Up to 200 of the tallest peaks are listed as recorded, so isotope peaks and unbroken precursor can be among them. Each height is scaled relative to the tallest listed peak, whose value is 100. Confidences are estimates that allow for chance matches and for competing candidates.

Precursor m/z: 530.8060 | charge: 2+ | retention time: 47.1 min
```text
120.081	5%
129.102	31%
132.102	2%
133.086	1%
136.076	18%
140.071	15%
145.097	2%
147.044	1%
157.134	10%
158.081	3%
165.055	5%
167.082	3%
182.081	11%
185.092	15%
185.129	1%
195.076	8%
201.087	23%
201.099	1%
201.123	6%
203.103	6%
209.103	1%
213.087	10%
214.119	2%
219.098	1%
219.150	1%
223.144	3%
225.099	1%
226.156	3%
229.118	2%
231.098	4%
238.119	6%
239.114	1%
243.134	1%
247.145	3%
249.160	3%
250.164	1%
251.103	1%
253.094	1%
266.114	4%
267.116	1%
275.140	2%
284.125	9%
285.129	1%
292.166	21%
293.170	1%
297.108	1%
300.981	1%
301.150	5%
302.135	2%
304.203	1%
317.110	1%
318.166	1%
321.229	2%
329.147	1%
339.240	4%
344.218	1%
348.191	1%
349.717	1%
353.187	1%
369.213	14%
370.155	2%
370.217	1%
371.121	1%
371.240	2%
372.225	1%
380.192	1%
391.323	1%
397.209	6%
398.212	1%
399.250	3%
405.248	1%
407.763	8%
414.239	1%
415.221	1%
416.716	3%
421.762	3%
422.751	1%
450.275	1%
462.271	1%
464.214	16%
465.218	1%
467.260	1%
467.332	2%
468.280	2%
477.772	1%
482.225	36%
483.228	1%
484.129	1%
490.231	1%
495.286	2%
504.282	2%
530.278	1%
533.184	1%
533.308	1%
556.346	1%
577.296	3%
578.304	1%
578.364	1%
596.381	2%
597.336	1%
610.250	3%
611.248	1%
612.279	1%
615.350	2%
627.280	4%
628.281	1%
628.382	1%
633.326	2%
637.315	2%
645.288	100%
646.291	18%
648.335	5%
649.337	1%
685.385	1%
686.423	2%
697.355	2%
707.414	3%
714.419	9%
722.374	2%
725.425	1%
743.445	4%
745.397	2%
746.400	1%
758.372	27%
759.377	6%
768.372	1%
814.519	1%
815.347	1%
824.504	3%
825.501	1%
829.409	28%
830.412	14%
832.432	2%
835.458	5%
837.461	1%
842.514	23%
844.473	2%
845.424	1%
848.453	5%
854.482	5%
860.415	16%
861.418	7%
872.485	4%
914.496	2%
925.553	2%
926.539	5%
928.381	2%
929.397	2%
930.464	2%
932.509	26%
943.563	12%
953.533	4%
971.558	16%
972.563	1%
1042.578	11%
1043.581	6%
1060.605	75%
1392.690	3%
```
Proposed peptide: KPLKEFVEA
Reliability: near certain
Modified residues: none | Theoretical neutral mass: 1059.5964 Da | Mass error: +0.9 ppm | Explained intensity: 25% | Bond coverage: 8 of 8 | From protein: Serine/threonine-protein kinase 24 (STK24, Q9Y6E0) | Location: 257-265 | Protein's organism: Homo sapiens | Measured neutral mass: 1059.597 Da
Fragment annotation: Imm-F at 120.081; y2-H2O at 201.087; y2 at 219.098; b2 at 226.156; y3 at 318.166; b3-H2O at 321.229; b3 at 339.240; b6++ at 372.225; b7++ at 421.762; b4 at 467.332; b8-NH3++ at 477.772; b5-H2O at 578.364; b5 at 596.381; y6 at 722.374; b6 at 743.445; a7 at 814.519; b7-H2O at 824.504; b7-H2O M+1 at 825.501; y7 at 835.458; b7 at 842.514; y8-H2O at 914.496; y8 at 932.509; a8 at 943.563; b8 at 971.558; b8 M+1 at 972.563; precursor at 1060.605
Probable second peptide in the scan: ETAIYKGDY, 2+, precursor 530.25. Ions: y1 at 182.081; b2 at 231.098; y2 at 297.108; b3 at 302.135; b4 at 415.221; y4 at 482.225; y5 at 645.288; y6 at 758.372; y7 at 829.409; y8 at 930.464

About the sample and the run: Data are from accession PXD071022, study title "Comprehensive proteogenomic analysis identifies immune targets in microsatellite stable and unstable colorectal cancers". In terms of species, the sample is from Homo sapiens. Recorded for this sample: material: primary tumor tissue (colon); clinical group: colorectal adenocarcinoma; extract: HLA class I peptides (W6/32 immunoprecipitation). The analysis was done without digesting the sample with a protease. The data come from Orbitrap Ascend.